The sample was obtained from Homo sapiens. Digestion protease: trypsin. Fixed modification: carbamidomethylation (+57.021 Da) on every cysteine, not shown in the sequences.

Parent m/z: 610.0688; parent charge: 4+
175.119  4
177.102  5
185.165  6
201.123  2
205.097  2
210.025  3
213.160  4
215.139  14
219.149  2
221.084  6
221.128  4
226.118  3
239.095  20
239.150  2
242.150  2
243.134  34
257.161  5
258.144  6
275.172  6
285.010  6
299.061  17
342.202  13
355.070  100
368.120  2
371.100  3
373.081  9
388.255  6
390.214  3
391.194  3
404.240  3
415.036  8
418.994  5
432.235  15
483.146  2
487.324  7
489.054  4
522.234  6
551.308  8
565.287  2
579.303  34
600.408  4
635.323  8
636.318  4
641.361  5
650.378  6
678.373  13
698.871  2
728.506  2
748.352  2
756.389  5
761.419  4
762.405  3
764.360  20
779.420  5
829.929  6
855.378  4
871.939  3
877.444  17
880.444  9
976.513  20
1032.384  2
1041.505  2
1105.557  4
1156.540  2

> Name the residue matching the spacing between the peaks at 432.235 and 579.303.
The spacing comes out at 147.068. That corresponds to phenylalanine (F), residue mass 147.068.

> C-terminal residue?
That is lysine (K).

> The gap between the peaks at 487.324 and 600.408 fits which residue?
The peaks are 113.084 apart, matching leucine or isoleucine (L/I) with residue mass 113.084.

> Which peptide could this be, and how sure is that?
#1 RGFAFVTFDDHDSVDKIVIQK, 99%

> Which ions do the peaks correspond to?
ion	m/z
y(2)	275.172
y(3)	388.255
y(4)	487.324
y(5)	600.408
y(6)	728.506
y(11)²⁺	641.361
y(12)²⁺	698.871
y(13)²⁺	756.389
y(14)²⁺	829.929
y(15)²⁺	880.444
b(4)	432.235
b(5)	579.303
b(6)	678.373
b(7)	779.420
b(7)²⁺	390.214
b(10)	1156.540
b(15)²⁺	855.378
y(2)-H2O	257.161
y(2)-NH3	258.144
y(15)-NH3²⁺	871.939
a(4)	404.240
a(5)	551.308
a(6)	650.378
internal-DDH	368.120
internal-DDHD	483.146

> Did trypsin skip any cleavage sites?
2 skipped, after R1 and K16.

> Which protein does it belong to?
Heterogeneous nuclear ribonucleoprotein A1 (HNRNPA1, P09651), residues 146 to 166 (not unique: other genes encoding it, 2).